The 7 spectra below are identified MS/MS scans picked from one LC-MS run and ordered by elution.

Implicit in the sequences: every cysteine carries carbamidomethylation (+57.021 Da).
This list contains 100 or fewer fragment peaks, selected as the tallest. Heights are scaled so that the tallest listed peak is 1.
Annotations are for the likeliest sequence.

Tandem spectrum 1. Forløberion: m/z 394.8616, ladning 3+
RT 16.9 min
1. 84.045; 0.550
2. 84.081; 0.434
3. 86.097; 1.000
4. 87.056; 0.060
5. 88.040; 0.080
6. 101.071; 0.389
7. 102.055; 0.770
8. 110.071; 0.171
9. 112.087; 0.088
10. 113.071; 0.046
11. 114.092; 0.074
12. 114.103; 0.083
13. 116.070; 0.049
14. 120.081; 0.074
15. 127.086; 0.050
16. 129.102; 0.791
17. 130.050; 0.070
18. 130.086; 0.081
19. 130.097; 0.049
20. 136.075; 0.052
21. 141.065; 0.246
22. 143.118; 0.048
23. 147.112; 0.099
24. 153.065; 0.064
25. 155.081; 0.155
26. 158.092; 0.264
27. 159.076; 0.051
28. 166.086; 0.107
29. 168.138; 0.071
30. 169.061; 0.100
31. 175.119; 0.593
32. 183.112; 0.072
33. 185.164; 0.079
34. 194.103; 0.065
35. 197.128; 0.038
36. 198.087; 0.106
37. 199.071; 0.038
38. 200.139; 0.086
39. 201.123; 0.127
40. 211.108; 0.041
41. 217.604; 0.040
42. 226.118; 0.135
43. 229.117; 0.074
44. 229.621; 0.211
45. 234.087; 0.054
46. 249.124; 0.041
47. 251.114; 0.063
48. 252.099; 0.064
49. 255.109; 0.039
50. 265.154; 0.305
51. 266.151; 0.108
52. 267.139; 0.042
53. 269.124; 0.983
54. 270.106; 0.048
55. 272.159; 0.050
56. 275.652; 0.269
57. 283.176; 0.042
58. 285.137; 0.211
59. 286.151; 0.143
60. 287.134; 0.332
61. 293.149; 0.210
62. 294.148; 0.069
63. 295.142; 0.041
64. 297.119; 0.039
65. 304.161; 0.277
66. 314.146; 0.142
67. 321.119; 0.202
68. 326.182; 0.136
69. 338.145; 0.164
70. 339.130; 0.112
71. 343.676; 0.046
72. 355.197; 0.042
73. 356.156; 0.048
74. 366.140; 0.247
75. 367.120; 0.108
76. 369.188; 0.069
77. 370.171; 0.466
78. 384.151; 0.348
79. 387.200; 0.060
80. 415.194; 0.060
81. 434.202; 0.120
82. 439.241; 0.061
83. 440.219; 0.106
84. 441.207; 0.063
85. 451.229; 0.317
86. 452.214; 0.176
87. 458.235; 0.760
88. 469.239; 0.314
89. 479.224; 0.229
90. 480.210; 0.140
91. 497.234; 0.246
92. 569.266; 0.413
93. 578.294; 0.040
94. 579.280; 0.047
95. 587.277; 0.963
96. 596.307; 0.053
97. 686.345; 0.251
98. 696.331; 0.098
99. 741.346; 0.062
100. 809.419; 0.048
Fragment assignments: {"y1+ +R": 175.12, "y2+ +E": 304.16, "y6+": 686.35, "y6++": 343.68, "b2+ +QP": 226.12, "b5+ +SPS": 497.23, "y1-NH3+": 158.09, "y2-H2O+": 286.15, "y2-NH3+": 287.13, "y3-H2O+": 387.20, "y3-H2O++": 194.10, "b3-H2O+": 295.14, "b5-H2O+": 479.22, "b5-NH3+": 480.21, "a1+": 101.07, "a5+": 469.24, "immonium E-H2O": 84.05, "immonium E": 102.06, "immonium R-NH3": 112.09}
Best candidate: QPSPSPSPTER, 99%
Chemical formula: C49H79N15O19 | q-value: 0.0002 | Protein: Protein PML (PML, P29590)

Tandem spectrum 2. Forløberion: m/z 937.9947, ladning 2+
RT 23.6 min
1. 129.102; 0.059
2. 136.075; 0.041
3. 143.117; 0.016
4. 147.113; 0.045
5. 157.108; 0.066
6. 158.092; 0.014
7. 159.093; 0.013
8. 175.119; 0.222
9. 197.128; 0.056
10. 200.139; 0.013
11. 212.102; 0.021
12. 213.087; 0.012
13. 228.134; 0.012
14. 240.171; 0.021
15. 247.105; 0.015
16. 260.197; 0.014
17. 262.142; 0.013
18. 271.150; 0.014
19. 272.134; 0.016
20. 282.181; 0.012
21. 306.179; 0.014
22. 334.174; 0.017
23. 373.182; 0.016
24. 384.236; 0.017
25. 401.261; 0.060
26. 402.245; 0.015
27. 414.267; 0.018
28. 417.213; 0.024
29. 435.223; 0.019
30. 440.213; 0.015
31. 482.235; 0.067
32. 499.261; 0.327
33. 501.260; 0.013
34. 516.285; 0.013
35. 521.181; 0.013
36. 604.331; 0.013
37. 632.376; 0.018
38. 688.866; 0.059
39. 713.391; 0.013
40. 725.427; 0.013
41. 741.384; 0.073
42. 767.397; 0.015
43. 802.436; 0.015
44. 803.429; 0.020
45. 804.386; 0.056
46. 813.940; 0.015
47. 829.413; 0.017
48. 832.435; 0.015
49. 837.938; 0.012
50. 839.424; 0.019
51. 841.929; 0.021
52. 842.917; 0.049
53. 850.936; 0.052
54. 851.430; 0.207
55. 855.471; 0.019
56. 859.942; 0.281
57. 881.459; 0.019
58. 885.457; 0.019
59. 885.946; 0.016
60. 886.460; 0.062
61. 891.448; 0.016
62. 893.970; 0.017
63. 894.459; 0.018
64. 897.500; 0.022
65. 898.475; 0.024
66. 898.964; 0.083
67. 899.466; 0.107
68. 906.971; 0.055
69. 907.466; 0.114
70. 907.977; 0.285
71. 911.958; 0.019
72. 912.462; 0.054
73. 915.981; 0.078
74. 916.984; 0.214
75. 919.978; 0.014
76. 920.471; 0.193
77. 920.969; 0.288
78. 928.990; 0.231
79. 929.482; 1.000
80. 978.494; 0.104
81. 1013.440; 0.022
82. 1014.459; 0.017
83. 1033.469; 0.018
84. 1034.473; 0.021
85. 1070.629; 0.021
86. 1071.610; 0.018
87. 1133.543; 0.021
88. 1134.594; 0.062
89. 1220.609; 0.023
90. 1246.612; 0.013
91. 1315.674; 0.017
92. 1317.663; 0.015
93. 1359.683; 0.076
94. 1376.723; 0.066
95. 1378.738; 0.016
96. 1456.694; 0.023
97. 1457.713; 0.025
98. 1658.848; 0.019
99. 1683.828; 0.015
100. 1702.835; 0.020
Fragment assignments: {"y1+ +R": 175.12, "y3+ +LN": 402.25, "y4+ +N": 516.29, "y8+": 978.49, "y9+ +R": 1134.59, "y11+ +IE": 1376.72, "y11++": 688.87, "y14++ +NLD": 859.94, "b2+ +RN": 271.15, "b3+ +L": 384.24, "b4+ +D": 499.26, "b6+ +IE": 741.38, "b7+ +R": 897.50, "b11+": 1359.68, "b14++ +NLN": 850.94, "y1-H2O+": 157.11, "y1-NH3+": 158.09, "y2-NH3+": 272.13, "y10-NH3+": 1246.61, "y14-NH3++": 851.43, "b4-NH3+": 482.24, "b12-NH3+": 1456.69, "b14-NH3+": 1683.83, "b14-H2O++": 841.93, "a6+": 713.39, "prec-H2O++": 928.99, "prec-NH3++": 929.48, "NL-CO internal": 200.14, "NL internal": 228.13, "immonium Y": 136.08}
Best candidate: RNLDIERPTYTNLNR, 99%
Chemical formula: C79H131N27O26 | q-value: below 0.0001

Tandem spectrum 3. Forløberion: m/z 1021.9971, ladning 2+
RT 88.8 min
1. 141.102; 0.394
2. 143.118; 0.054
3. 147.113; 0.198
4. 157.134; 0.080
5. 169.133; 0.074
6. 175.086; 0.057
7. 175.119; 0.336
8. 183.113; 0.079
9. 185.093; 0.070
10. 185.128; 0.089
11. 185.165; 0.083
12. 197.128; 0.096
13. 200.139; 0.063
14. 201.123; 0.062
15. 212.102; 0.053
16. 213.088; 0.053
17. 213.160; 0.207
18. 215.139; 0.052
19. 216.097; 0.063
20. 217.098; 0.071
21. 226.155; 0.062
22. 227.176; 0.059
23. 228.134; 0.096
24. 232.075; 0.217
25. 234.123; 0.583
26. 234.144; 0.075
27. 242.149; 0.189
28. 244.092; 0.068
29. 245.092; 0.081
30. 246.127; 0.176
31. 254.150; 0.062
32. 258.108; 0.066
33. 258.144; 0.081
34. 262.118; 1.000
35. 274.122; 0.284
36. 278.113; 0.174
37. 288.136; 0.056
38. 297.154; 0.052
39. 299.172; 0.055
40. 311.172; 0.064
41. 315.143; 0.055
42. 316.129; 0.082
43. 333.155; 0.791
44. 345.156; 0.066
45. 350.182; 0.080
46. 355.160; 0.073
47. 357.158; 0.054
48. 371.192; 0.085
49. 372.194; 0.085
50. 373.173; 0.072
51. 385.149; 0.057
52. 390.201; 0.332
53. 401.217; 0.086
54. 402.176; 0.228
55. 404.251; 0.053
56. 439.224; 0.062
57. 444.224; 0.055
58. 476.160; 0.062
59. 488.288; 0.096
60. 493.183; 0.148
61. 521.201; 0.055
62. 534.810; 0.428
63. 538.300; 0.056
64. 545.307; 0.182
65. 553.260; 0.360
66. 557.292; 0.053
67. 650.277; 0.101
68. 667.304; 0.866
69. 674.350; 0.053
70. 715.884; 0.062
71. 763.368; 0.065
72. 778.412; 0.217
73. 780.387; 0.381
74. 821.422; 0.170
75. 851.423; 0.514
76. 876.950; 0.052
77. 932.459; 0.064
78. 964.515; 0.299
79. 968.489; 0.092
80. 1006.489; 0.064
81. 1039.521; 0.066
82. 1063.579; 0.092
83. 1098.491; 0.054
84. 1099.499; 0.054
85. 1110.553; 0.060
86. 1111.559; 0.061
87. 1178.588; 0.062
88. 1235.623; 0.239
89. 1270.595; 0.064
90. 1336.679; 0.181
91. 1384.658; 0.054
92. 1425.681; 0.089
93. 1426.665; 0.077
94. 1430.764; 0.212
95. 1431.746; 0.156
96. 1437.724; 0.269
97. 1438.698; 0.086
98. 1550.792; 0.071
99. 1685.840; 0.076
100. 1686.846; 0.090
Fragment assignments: {"y1+ +K": 147.11, "y3+ +NE": 390.20, "y4+ +Y": 553.26, "y5+ +N": 667.30, "y6+ +I": 780.39, "y7+ +A": 851.42, "y8+ +I": 964.52, "y9+ +V": 1063.58, "y10+ +D": 1178.59, "y11+ +G": 1235.62, "y12+ +T": 1336.68, "y13+ +T": 1437.72, "y14+ +L": 1550.79, "b2+ +NF": 262.12, "b3+ +A": 333.16, "b4+ +C": 493.18, "y2-H2O+": 258.14, "y3-NH3+": 373.17, "y5-NH3+": 650.28, "y6-NH3+": 763.37, "b2-NH3+": 245.09, "b3-H2O+": 315.14, "b3-NH3+": 316.13, "b4-NH3+": 476.16, "a2+": 234.12, "IA-CO internal": 157.13, "IA internal": 185.13, "VI-CO internal": 185.17, "LT-H2O internal": 197.13, "IN-CO internal": 200.14, "VI internal": 213.16, "LT internal": 215.14, "NE-CO internal": 216.10, "IN internal": 228.13, "AC internal": 232.08, "NE internal": 244.09, "CL-CO internal": 246.13, "CL internal": 274.12, "NY internal": 278.11, "AIN internal": 299.17, "ACL internal": 345.16, "NYNE internal": 521.20}
Best candidate: NFACLTTGDVIAINYNEK, 99%
Chemical formula: C89H139N23O30S | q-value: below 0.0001 | Protein: Ubiquitin recognition factor in ER-associated degradation protein 1 (UFD1, Q92890)

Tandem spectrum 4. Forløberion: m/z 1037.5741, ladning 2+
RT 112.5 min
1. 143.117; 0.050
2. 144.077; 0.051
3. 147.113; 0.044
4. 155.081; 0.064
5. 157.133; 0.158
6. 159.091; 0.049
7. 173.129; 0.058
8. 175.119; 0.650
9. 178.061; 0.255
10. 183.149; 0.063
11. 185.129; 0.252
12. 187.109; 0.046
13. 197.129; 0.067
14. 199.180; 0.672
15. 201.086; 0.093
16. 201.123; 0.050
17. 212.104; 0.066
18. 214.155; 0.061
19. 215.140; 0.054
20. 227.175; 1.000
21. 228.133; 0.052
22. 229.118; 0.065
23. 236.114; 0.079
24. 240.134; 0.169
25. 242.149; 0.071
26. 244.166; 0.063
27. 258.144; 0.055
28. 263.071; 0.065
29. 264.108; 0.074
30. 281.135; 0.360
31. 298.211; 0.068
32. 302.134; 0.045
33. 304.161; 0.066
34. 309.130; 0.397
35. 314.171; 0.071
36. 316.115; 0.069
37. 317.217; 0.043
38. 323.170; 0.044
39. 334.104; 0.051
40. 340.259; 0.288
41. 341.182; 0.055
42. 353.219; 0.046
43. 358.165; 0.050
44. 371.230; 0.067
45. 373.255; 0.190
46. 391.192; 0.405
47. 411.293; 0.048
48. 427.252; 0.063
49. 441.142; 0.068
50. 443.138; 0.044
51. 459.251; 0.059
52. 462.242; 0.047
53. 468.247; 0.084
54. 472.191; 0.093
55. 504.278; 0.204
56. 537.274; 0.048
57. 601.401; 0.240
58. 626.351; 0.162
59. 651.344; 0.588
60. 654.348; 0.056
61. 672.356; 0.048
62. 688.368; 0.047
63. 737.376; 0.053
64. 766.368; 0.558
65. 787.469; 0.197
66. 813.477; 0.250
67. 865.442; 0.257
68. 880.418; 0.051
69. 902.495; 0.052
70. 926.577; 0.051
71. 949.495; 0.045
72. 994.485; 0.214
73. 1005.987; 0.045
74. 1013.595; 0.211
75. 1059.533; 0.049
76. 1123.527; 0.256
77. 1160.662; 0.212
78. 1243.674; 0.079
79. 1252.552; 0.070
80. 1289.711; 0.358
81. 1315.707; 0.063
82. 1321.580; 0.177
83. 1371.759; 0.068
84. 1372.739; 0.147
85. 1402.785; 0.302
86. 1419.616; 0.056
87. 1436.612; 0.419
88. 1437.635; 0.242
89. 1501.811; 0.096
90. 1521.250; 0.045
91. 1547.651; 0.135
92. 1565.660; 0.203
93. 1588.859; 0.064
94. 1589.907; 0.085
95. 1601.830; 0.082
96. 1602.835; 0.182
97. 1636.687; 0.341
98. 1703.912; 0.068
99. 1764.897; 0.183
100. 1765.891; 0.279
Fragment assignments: {"y1+ +R": 175.12, "y5+": 601.40, "y7+ +PD": 813.48, "y9+ +SI": 1013.60, "y10+ +F": 1160.66, "y11+ +E": 1289.71, "y12+ +I": 1402.79, "y15+ +DSV": 1703.91, "b2+ +EK": 258.14, "b3+ +L": 371.23, "b6+ +DSV": 672.36, "b13++": 737.38, "b2-H2O+": 240.13, "b3-H2O+": 353.22, "b4-H2O+": 468.25, "b6-H2O+": 654.35, "DSV internal": 302.13, "LLI internal": 340.26}
Best candidate: EKLDSVIEFSIPDSLLIR, 99%
Chemical formula: C94H156N22O30 | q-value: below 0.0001 | Protein: Adenylate kinase 2, mitochondrial (AK2, P54819)

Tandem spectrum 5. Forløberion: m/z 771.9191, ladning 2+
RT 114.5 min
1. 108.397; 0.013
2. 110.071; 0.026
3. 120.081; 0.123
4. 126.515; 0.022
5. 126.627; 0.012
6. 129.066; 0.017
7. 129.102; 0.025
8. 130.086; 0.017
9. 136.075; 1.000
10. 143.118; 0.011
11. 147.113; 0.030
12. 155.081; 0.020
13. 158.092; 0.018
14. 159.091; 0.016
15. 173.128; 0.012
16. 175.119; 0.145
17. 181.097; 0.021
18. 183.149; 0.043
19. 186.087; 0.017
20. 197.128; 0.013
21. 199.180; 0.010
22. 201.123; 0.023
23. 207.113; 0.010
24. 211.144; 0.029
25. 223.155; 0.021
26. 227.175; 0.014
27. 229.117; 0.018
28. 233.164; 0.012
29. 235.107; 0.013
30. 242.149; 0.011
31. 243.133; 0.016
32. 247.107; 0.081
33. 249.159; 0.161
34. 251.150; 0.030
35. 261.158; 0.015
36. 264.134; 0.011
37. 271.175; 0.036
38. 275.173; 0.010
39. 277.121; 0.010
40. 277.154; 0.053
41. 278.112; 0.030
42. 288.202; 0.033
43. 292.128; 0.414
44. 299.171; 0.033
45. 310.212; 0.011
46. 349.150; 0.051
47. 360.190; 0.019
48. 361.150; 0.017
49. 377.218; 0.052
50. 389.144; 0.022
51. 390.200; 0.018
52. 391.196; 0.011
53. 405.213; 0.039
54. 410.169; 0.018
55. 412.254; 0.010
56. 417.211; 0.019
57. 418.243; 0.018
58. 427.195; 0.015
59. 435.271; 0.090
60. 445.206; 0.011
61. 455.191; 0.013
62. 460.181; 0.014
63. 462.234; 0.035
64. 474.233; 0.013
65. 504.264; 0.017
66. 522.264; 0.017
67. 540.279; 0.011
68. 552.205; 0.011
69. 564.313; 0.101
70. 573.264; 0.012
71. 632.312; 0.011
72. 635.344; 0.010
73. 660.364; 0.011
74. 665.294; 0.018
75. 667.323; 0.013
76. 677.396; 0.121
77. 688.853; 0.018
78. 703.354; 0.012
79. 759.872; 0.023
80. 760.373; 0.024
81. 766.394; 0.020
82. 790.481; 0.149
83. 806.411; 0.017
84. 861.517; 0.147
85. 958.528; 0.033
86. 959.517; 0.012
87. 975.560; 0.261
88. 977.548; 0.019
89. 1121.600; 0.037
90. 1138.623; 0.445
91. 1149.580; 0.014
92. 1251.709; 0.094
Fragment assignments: {"y1+ +R": 175.12, "y2+ +I": 288.20, "y3+ +F": 435.27, "y4+ +E": 564.31, "y5+ +I": 677.40, "y6+ +L": 790.48, "y7+ +A": 861.52, "y8+ +N": 975.56, "y9+ +Y": 1138.62, "y10+ +I": 1251.71, "b2+ +GA": 129.07, "b3+ +Y": 292.13, "b4+ +I": 405.21, "y1-NH3+": 158.09, "y2-NH3+": 271.18, "y3-NH3+": 418.24, "y5-NH3+": 660.36, "y8-NH3+": 958.53, "y9-NH3+": 1121.60, "b6-NH3+": 665.29, "a3+": 264.13, "a4+": 377.22, "NA internal": 186.09, "LI-CO internal": 199.18, "AY-CO internal": 207.11, "LI internal": 227.18, "FI-CO internal": 233.16, "AY internal": 235.11, "IE internal": 243.13, "YI-CO internal": 249.16, "FI internal": 261.16, "YI internal": 277.15, "YN internal": 278.11, "NAL internal": 299.17, "YNA internal": 349.15, "IEF internal": 390.20, "IYN internal": 391.20, "NALI internal": 412.25, "IYNA internal": 462.23, "immonium F": 120.08, "immonium Y": 136.08}
Best candidate: GAYIYNALIEFIR, 99%
Chemical formula: C74H111N17O19 | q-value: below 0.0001 | Protein: Threonine--tRNA ligase 1, cytoplasmic (TARS1, P26639)

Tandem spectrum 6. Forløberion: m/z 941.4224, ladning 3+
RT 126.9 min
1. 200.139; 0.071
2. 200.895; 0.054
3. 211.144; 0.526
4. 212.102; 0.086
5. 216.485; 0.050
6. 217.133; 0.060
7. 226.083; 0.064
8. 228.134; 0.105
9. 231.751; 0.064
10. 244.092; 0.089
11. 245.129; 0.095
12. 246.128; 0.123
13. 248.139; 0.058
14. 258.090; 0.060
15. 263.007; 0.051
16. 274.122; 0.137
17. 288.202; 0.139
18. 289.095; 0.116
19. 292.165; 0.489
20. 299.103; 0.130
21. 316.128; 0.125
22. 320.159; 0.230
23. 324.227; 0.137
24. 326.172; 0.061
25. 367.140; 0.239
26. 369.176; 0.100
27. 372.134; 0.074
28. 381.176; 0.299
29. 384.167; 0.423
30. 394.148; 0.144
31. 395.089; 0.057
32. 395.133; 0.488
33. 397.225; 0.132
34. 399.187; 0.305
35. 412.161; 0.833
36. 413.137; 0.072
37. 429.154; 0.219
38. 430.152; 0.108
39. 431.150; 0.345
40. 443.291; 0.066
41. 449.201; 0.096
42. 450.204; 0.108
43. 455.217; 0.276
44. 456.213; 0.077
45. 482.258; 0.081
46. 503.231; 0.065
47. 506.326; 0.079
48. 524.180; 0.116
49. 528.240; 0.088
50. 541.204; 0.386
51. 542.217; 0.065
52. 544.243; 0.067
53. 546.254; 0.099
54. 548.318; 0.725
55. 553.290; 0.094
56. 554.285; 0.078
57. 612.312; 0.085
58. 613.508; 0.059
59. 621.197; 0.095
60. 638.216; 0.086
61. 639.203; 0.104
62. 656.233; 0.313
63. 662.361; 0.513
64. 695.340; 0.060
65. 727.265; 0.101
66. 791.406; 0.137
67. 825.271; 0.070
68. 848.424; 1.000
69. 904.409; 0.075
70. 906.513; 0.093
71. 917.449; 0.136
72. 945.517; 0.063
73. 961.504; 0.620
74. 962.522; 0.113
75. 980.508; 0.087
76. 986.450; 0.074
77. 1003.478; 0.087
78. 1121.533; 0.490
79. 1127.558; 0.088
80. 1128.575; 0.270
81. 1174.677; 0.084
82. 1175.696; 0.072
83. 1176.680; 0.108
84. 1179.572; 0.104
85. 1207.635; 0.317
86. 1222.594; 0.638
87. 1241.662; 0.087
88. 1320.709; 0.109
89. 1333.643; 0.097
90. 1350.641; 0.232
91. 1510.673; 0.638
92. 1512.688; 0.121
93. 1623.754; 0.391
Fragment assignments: {"y2+ +IR": 288.20, "y4+ +PY": 548.32, "y5+ +N": 662.36, "y6+ +E": 791.41, "y7+ +G": 848.42, "y8+ +L": 961.50, "y9+ +C": 1121.53, "y10+ +T": 1222.59, "y11+ +Q": 1350.64, "y12+ +C": 1510.67, "y13+ +L": 1623.75, "y15++ +PI": 917.45, "y22+++": 904.41, "b2+ +(pyro)-QN": 226.08, "b3+ +W": 412.16, "b4+ +E": 541.20, "b5+ +D": 656.23, "b6+ +A": 727.27, "b3-H2O+": 394.15, "b3-NH3+": 395.13, "b4-NH3+": 524.18, "b5-H2O+": 638.22, "b5-NH3+": 639.20, "b7-NH3+": 825.27, "a3+": 384.17, "PI internal": 211.14, "NP internal": 212.10, "FP-CO internal": 217.13, "EN internal": 244.09, "FP internal": 245.13, "LC-CO internal": 246.13, "LC internal": 274.12, "CQ internal": 289.10, "WE internal": 316.13, "PIL internal": 324.23, "LCQT internal": 503.23, "PILCQ internal": 612.31}
Best candidate: (pyro)-QNWEDADFPILCQTCLGENPYIR, 99%
Chemical formula: C124H180N32O40S2 | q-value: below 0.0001 | Protein: Pre-mRNA-splicing factor RBM22 (RBM22, Q9NW64)

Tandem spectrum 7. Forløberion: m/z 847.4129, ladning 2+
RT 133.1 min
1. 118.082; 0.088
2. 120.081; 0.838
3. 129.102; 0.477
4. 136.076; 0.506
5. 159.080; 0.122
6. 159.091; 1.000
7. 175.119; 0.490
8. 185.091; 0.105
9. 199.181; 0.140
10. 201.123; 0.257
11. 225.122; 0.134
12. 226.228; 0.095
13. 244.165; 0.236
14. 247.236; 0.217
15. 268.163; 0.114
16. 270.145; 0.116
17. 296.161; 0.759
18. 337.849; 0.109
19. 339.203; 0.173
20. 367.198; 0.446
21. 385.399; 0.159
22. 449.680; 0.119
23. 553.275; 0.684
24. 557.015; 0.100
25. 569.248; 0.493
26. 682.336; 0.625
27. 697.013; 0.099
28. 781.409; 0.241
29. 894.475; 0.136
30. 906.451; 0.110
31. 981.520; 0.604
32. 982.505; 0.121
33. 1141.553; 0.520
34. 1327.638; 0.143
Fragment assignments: {"y1+ +R": 175.12, "y4+ +SFC": 569.25, "y5+ +L": 682.34, "y6+ +V": 781.41, "y7+ +L": 894.48, "y8+ +S": 981.52, "y9+ +C": 1141.55, "y10+ +W": 1327.64, "b2+ +(pyro)-QL": 225.12, "b3+ +A": 296.16, "b4+ +A": 367.20, "b5+ +W": 553.28, "a3+": 268.16, "a4+": 339.20, "SL internal": 201.12, "immonium F": 120.08, "immonium W": 159.09}
Best candidate: (pyro)-QLAAWCSLVLSFCR, 99%
Chemical formula: C76H116N20O20S2 | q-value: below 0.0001 | Protein: Vacuolar protein-sorting-associated protein 25 (VPS25, Q9BRG1)

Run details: Sampled organism(s): Homo sapiens. The study examines how stable lentiviral overexpression of HDAC5 changes the proteome of four urothelial carcinoma cell lines (RT112, VM-Cub-1, SW1710, UM-UC-3), each compared with its vector-only control. A benign immortalized urothelial cell line (HBLAK) with vector only was included as a non-cancerous reference. Proteins were digested with trypsin. Spectra were recorded on Q Exactive using HCD fragmentation.